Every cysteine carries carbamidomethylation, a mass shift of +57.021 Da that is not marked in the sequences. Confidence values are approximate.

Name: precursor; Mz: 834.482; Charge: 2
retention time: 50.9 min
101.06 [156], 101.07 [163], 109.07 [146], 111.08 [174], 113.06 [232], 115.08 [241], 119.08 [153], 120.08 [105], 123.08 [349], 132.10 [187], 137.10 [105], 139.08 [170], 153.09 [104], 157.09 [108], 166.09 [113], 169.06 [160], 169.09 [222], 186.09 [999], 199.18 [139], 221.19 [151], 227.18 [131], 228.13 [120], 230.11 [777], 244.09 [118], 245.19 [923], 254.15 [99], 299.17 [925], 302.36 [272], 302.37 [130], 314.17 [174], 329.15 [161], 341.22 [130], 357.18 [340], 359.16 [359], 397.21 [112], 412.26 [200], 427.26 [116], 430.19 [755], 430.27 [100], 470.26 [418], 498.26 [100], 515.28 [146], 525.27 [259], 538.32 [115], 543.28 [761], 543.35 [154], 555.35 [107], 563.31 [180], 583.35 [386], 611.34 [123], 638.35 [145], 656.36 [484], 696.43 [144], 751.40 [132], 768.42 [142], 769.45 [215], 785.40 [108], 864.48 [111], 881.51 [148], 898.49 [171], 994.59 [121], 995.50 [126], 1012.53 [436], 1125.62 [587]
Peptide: TQEAIILENLIGQLL 0.99
Calculated monoisotopic mass: 1666.9505 Da; Bonds covered: 12 of 14; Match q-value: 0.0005; Protein: Outer membrane lipid asymmetry maintenance protein MlaD (mlaD, A0A2S6F1U2); Position in protein: 139-153; Organism: Legionella pneumophila; Order not fixed by the main ion series: T1-Q2, G12-Q13
Matched peaks:
101.06 [156] (none), 101.07 [163] (imm(Q)), 109.07 [146] (none), 111.08 [174] (none), 113.06 [232] (none), 115.08 [241] (none), 119.08 [153] (none), 120.08 [105] (none), 123.08 [349] (none), 132.10 [187] (y_1), 137.10 [105] (none), 139.08 [170] (none), 153.09 [104] (none), 157.09 [108] (none), 166.09 [113] (none), 169.06 [160] (none), 169.09 [222] (none), 186.09 [999] (internal-GQ), 199.18 [139] (none), 221.19 [151] (none), 227.18 [131] (y_2-H2O), 228.13 [120] (internal-NL), 230.11 [777] (b_2), 244.09 [118] (internal-EN), 245.19 [923] (y_2), 254.15 [99] (none), 299.17 [925] (internal-IGQ), 302.36 [272] (none), 302.37 [130] (none), 314.17 [174] (internal-EAI), 329.15 [161] (internal-QEA), 341.22 [130] (internal-NLI), 357.18 [340] (internal-LEN), 359.16 [359] (b_3), 397.21 [112] (none), 412.26 [200] (y_4-H2O), 427.26 [116] (internal-EAII), 430.19 [755] (b_4), 430.27 [100] (y_4), 470.26 [418] (internal-ILEN), 498.26 [100] (none), 515.28 [146] (a_5), 525.27 [259] (b_5-H2O), 538.32 [115] (none), 543.28 [761] (b_5), 543.35 [154] (y_5), 555.35 [107] (none), 563.31 [180] (none), 583.35 [386] (none), 611.34 [123] (none), 638.35 [145] (b_6-H2O), 656.36 [484] (b_6), 696.43 [144] (none), 751.40 [132] (none), 768.42 [142] (none), 769.45 [215] (b_7), 785.40 [108] (none), 864.48 [111] (none), 881.51 [148] (y_8-H2O), 898.49 [171] (b_8), 994.59 [121] (y_9-H2O), 995.50 [126] (b_9-NH3), 1012.53 [436] (b_9), 1125.62 [587] (b_10)

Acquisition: Sampled organism(s): Legionella pneumophila. The study asks how transmembrane-domain effectors of Legionella pneumophila are secreted by the type IVb (Dot/Icm) secretion system. Bacterial crude membranes were separated on a sucrose density gradient into 12 fractions, and fractions were analysed by in-gel digestion and LC-MS/MS to profile effector localisation. Some inner membrane samples were urea-extracted before analysis. The digest was prepared with trypsin. Acquisition: HCD on Q Exactive.